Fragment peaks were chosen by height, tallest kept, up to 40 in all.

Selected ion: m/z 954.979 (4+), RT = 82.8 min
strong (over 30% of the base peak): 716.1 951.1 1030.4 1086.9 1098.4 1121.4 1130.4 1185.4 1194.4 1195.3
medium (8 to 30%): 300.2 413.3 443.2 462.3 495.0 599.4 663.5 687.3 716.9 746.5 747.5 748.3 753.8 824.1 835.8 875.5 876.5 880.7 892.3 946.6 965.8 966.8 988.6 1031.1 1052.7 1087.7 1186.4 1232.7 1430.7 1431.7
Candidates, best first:
1) LADIIHHWNANRLDLFEISQPTEDLEFHGVMR (confidence 99%)
Mods: none
Formula: C171H258N48O50S
Explained intensity: 62%
Backbone bonds with an ion: 16 of 31
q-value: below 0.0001
Order not fixed by the main ion series: L1-D3, I5-H6, H7-D14, P21-T22, E23-D24, G29-R32
Assigned peaks:
| m/z | ion |
|---|---|
| 462.3 | y4 |
| 599.4 | y5 |
| 746.5 | y6 |
| 875.5 | y7 |
| 988.6 | y8 |
| 495.0 | y8++ |
| 1232.7 | y10 |
| 1430.7 | y12 |
| 716.1 | y12++ |
| 300.2 | b3 |
| 413.3 | b4 |
| 663.5 | b6 |
| 835.8 | b14++ |
| 892.3 | b15++ |
| 965.8 | b16++ |
| 1030.4 | b17++ |
| 687.3 | b17+++ |
| 1086.9 | b18++ |
| 1130.4 | b19++ |
| 753.8 | b19+++ |
| 1194.4 | b20++ |
| 1121.4 | b19-H2O++ |
| 1185.4 | b20-H2O++ |
| 876.5 | y7 iso1 |
| 1431.7 | y12 iso1 |

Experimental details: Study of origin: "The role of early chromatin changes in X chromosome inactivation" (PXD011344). Sample from Mus musculus. The sample: strain: TX1072 female embryonic stem cell line or derived clone; material: embryonic stem cell nuclear extract; extract: anti-FLAG immunoprecipitation, on-bead digest. Cleaved with trypsin. The spectra come from Orbitrap Fusion, and fragmentation was by HCD. Fragments were measured at unit resolution, so match them within 0.5 m/z.